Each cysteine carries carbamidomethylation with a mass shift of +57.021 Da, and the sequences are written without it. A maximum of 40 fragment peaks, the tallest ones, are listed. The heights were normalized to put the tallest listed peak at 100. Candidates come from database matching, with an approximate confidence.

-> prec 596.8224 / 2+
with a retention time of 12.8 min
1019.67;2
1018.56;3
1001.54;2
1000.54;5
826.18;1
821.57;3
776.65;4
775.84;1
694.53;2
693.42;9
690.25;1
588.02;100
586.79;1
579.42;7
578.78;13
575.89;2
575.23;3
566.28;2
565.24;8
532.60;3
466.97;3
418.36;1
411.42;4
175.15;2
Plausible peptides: {"ELEKKFQDR": "99%"}
Mods: none; Calculated mass: 1191.6248 Da; Mass error: +4.6 ppm; Intensity explained: 80%; Backbone bonds with an ion: 5 of 8; Protein: Small ribosomal subunit protein eS7A (RPS7A, P26786); Organism: Saccharomyces cerevisiae; Measured neutral mass: 1191.630 Da
What each peak is:
1019.67;2 b8 isotope
1018.56;3 b8
1001.54;2 unassigned
1000.54;5 b8-H2O
826.18;1 unassigned
821.57;3 y6
776.65;4 unassigned
775.84;1 unassigned
694.53;2 y5 isotope
693.42;9 y5
690.25;1 unassigned
588.02;100 prec-H2O^2+
586.79;1 unassigned
579.42;7 unassigned
578.78;13 unassigned
575.89;2 unassigned
575.23;3 unassigned
566.28;2 y4 isotope
565.24;8 y4
532.60;3 y8^2+
466.97;3 y7-H2O^2+
418.36;1 unassigned
411.42;4 y6^2+
175.15;2 y1

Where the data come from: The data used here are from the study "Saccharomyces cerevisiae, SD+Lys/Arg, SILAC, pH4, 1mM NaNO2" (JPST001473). The sample under study is from Saccharomyces cerevisiae. Cleaved with trypsin. Instrument and fragmentation method: LTQ Orbitrap, CID. Fragment masses are of low resolution, good to about 0.5 m/z.